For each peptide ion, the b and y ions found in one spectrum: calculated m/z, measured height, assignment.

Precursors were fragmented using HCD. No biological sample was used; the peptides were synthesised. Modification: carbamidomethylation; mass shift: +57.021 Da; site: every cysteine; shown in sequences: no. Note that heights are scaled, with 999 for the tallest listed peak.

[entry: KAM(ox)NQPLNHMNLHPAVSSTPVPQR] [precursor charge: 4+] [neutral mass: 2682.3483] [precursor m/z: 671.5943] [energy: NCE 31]
#mz, I, annotation
175.119, 100, y1
200.139, 20, b2
200.619, 30, y3 2+
295.142, 40, b5 2+
298.679, 100, y5 2+
303.178, 10, y2
343.668, 30, b6 2+
347.175, 20, b3
349.203, 30, y6 2+
400.230, 440, y3
499.299, 60, y4
515.919, 160, b13 3+
525.761, 70, b9 2+
545.287, 20, y15 3+
548.270, 80, b14 3+
569.814, 90, y11 2+
571.949, 300, b15 3+
589.276, 140, b5
591.281, 50, b10 2+
596.352, 999, y5
604.971, 140, b16 3+
628.988, 40, y17 3+
633.982, 90, b17 3+
638.344, 20, y12 2+
648.303, 140, b11 2+
686.329, 10, b6
697.399, 120, y6
704.845, 210, b12 2+
773.374, 390, b13 2+
784.431, 190, y7
799.413, 40, b7
817.428, 30, y15 2+
852.425, 10, y23 3+
857.419, 30, b15 2+
871.463, 430, y8
885.957, 30, y16 2+
906.953, 20, b16 2+
913.456, 50, b8
942.979, 40, y17 2+
950.469, 10, b17 2+
970.532, 240, y9
1041.569, 70, y10
1044.509, 20, b19 2+
1048.047, 20, y19 2+
1138.621, 120, y11
1275.680, 10, y12
1408.682, 20, b12

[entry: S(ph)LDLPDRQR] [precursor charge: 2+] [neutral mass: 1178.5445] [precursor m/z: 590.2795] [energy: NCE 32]
#mz, I, annotation
175.119, 70, y1
303.178, 30, y2
336.183, 170, y5 2+
392.725, 999, y6 2+
396.117, 20, b3
450.238, 90, y7 2+
459.279, 80, y3
506.780, 220, y8 2+
671.358, 40, y5

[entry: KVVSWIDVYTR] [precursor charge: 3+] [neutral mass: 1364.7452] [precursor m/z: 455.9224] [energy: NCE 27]
#mz, I, annotation
175.119, 70, y1
220.119, 20, y3 2+
228.171, 10, b2
269.653, 30, y4 2+
276.167, 100, y2
300.679, 30, b5 2+
327.239, 80, b3
383.708, 10, y6 2+
414.271, 40, b4
439.230, 539, y3
538.298, 300, y4
600.350, 549, b5
653.325, 999, y5
713.434, 60, b6
766.409, 60, y6
828.461, 190, b7

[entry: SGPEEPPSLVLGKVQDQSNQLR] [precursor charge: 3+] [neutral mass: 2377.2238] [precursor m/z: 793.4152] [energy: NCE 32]
#mz, I, annotation
175.119, 50, y1
242.114, 50, b3
288.203, 20, y2
371.156, 60, b4
500.199, 60, b5
530.305, 20, y4
617.337, 30, y5
636.836, 40, y11 2+
693.378, 50, y12 2+
742.913, 40, y13 2+
745.395, 180, y6
799.455, 20, y14 2+
842.971, 40, y15 2+
860.422, 80, y7
891.497, 160, y16 2+
940.023, 999, y17 2+
988.481, 130, y8
1004.545, 30, y18 2+
1069.066, 20, y19 2+
1087.549, 140, y9
1215.644, 50, y10
1272.666, 200, y11
1385.750, 160, y12
1484.818, 50, y13
1684.934, 20, y15
1781.987, 10, y16

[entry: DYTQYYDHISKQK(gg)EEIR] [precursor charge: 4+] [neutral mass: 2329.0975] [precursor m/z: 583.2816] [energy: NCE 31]
#mz, I, annotation
175.119, 170, y1
279.098, 340, b2
288.203, 90, y2
380.145, 90, b3
417.246, 110, y3
461.256, 70, y10 3+
546.288, 150, y4
553.953, 140, y12 3+
566.309, 440, y8 2+
608.308, 689, y13 3+
622.852, 210, y9 2+
650.994, 130, y14 3+
684.676, 599, y15 3+
691.381, 320, y10 2+
748.894, 310, y11 2+
788.426, 170, y5
830.426, 509, y12 2+
911.958, 999, y13 2+
916.485, 120, y6
1131.612, 110, y8

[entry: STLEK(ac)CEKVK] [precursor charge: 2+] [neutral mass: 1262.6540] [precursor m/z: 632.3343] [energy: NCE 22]
#mz, I, annotation
147.113, 340, y1
189.087, 130, b2
246.181, 190, y2
374.276, 210, y3
431.214, 110, b4
481.752, 200, y7 2+
503.319, 30, y4
509.747, 50, b8 2+
538.294, 999, y8 2+
588.818, 120, y9 2+
601.319, 130, b5
663.349, 260, y5
833.455, 390, y6
890.392, 200, b7
962.498, 380, y7
1018.487, 160, b8
1075.582, 190, y8
1117.556, 470, b9

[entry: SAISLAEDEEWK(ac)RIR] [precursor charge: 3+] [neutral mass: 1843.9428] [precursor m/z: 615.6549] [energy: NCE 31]
#mz, I, annotation
159.076, 80, b2
175.119, 30, y1
272.160, 50, b3
359.193, 20, b4
400.748, 10, y5 2+
465.269, 30, y6 2+
529.791, 120, y7 2+
587.304, 50, y8 2+
651.826, 80, y9 2+
687.344, 370, y10 2+
743.886, 280, y11 2+
787.402, 999, y12 2+
843.944, 360, y13 2+
879.463, 20, y14 2+

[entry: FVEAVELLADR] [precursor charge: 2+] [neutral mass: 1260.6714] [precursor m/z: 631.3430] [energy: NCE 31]
#mz, I, annotation
175.119, 210, y1
247.144, 509, b2
290.146, 60, y2
361.183, 200, y3
376.187, 220, b3
447.224, 210, b4
474.267, 230, y4
546.292, 50, b5
587.351, 250, y5
675.335, 30, b6
716.394, 619, y6
815.462, 390, y7
886.499, 460, y8
1015.542, 999, y9
1114.610, 50, y10

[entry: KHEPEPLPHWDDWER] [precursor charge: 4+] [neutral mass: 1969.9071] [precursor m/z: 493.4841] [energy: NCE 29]
#mz, I, annotation
175.119, 80, y1
246.632, 30, b4 2+
266.161, 30, b2
304.162, 40, y2
311.153, 160, b5 2+
359.680, 110, b6 2+
395.204, 100, b3
416.222, 50, b7 2+
450.879, 120, y10 3+
453.691, 20, y6 2+
464.748, 20, b8 2+
490.241, 110, y3
492.257, 30, b4
522.220, 230, y7 2+
526.244, 30, y12 3+
533.277, 40, b9 2+
570.747, 999, y8 2+
605.268, 80, y4
621.299, 70, b5
627.289, 70, y9 2+
675.815, 400, y10 2+
720.295, 160, y5
788.863, 20, y12 2+
831.436, 10, b7
906.374, 270, y6
1043.433, 40, y7
1140.486, 90, y8

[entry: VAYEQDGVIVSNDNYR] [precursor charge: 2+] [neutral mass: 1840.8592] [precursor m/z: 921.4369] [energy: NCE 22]
#mz, I, annotation
171.113, 27, b2
175.119, 54, y1
334.176, 81, b3
338.182, 27, y2
452.225, 54, y3
463.219, 135, b4
567.252, 54, y4
591.277, 108, b5
681.295, 162, y5
690.331, 54, y12 2+
706.304, 162, b6
754.852, 81, y13 2+
763.326, 135, b7
768.327, 999, y6
836.384, 270, y14 2+
862.394, 459, b8
867.396, 837, y7
871.903, 27, y15 2+
975.478, 378, b9
980.480, 945, y8
1074.547, 351, b10
1079.548, 81, y9
1136.569, 270, y10
1161.579, 27, b11
1251.596, 270, y11
1379.655, 162, y12
1508.698, 54, y13

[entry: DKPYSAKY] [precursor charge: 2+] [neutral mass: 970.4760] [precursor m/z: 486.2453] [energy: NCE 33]
#mz, I, annotation
182.081, 180, y1
244.129, 190, b2
310.176, 210, y2
341.182, 20, b3
364.684, 260, y6 2+
381.213, 90, y3
428.732, 80, y7 2+
468.245, 230, y4
504.245, 10, b4
631.309, 170, y5
662.314, 60, b6
728.361, 999, y6
790.409, 30, b7

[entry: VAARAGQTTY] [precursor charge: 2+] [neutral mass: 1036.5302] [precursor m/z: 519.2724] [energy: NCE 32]
#mz, I, annotation
171.113, 390, b2
182.081, 959, y1
242.150, 20, b3
283.129, 589, y2
327.688, 80, b7 2+
378.212, 70, b8 2+
384.177, 20, y3
398.251, 150, b4
428.735, 10, b9 2+
469.288, 60, b5
526.310, 160, b6
654.368, 999, b7
755.416, 709, b8
796.395, 70, y7
856.464, 500, b9
867.432, 470, y8
938.469, 310, y9